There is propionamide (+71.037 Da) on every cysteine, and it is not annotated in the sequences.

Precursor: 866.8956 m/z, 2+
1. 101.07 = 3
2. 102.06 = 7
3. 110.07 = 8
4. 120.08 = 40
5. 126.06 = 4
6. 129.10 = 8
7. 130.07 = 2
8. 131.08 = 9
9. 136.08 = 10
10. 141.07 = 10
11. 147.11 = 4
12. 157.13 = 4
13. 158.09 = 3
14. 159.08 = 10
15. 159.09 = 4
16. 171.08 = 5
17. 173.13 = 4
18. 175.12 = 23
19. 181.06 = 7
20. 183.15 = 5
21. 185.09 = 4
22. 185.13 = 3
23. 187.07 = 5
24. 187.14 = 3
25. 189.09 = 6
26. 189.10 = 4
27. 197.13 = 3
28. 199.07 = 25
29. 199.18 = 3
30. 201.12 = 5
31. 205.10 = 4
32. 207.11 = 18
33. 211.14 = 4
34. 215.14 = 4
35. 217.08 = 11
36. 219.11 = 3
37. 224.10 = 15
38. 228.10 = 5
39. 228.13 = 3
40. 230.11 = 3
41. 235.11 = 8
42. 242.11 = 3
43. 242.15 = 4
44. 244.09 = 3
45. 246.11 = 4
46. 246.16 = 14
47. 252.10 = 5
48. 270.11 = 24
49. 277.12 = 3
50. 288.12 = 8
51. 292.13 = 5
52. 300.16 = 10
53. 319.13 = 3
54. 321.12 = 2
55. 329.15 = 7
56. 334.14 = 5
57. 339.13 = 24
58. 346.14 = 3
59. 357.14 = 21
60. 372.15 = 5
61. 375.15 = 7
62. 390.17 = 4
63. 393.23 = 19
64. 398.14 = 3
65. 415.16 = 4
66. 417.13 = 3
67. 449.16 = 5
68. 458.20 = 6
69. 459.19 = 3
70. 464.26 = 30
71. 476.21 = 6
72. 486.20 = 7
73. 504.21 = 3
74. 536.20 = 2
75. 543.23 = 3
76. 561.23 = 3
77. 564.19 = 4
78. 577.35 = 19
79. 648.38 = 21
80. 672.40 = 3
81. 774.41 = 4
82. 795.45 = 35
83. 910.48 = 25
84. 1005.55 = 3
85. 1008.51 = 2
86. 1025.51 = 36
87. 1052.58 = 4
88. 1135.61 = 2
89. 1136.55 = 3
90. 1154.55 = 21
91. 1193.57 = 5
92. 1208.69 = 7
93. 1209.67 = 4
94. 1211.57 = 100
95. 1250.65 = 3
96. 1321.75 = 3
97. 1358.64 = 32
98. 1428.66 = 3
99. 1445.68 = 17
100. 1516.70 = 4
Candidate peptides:
1. ESASFGEDDFALAFAR - almost certain
Chemical formula: C77H109N19O27
Calculated mass: 1731.7740 Da
Matched intensity: 71%
Bonds covered: 14 of 15
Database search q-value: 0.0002
Order not fixed by the main ion series: E1-S2
Labelled peaks: 175.12 (y1); 246.16 (y2); 393.23 (y3); 464.26 (y4); 577.35 (y5); 648.38 (y6); 795.45 (y7); 910.48 (y8); 1025.51 (y9); 1154.55 (y10); 1211.57 (y11); 1358.64 (y12); 1445.68 (y13); 1516.70 (y14); 217.08 (b2); 288.12 (b3); 375.15 (b4); 158.09 (y1-NH3); 1136.55 (y10-H2O); 1193.57 (y11-H2O); 199.07 (b2-H2O); 270.11 (b3-H2O); 357.14 (b4-H2O); 504.21 (b5-H2O); 561.23 (b6-H2O); 102.06 (a1); 189.09 (a2); 131.08 (internal-SA-CO); 141.07 (internal-SA-H2O); 157.13 (internal-AL-CO); 159.08 (internal-SA); 185.13 (internal-AL); 187.07 (internal-GE); 205.10 (internal-FG); 207.11 (internal-SF-CO); 219.11 (internal-FA); 228.10 (internal-SAS-H2O); 235.11 (internal-SF); 246.11 (internal-SAS); 292.13 (internal-SFG); 334.14 (internal-FGE); 417.13 (internal-GEDD); 449.16 (internal-FGED); 120.08 (imm F)

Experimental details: The digestion used trypsin. Acquisition instrument: Q Exactive.